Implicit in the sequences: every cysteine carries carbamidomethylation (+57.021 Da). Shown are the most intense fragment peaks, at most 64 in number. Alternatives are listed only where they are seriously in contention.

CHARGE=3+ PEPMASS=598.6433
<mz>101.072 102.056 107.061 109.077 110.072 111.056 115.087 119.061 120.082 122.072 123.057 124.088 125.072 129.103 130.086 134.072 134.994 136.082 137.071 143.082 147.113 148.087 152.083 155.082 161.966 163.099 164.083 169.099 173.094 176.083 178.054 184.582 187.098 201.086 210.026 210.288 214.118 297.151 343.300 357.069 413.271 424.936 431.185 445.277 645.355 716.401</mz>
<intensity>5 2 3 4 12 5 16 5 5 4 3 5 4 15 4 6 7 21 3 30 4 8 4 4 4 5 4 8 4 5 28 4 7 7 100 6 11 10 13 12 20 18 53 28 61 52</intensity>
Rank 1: AAAEQHKAAAEAAEAQVK 0.90
Modified residues: none | Elemental formula: C75H124N24O27 | Calculated monoisotopic mass: 1792.9068 Da | Error: +0.7 ppm | Share of listed intensity explained: 38% | Backbone bonds with an ion: 6 of 17 | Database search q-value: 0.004 | Protein match: Uncharacterized protein (CHLRE_12g525150v5, A0A2K3D4C3) | Position in protein: 112-129 | Measured neutral mass: 1792.908 Da | Order not fixed by the main ion series: E4-E11, A13-E14, A15-V17
Peak assignments: 101.072 imm Q, 102.056 imm E, 110.072 imm H, 115.087 a2, 125.072 b2-H2O, 129.103 y1-H2O, 130.086 y1-NH3, 143.082 b2, 147.113 y1, 214.118 b3, 445.277 y4, 645.355 y6, 716.401 y7

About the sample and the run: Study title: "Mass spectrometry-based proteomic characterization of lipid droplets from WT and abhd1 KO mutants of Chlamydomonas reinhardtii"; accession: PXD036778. The biological material was derived from Chlamydomonas reinhardtii. Lipid droplets were isolated from nitrogen-starved Chlamydomonas reinhardtii wild type and two abhd1 insertional knockout mutants. Label-free proteomics compares the LD protein composition between the mutants and wild type, with three replicates each. The sample: material: isolated lipid droplets; treatment: nitrogen starvation; genotype: abhd1-2 knockout. Protease used: trypsin. What were the spectra measured on? Q Exactive HF.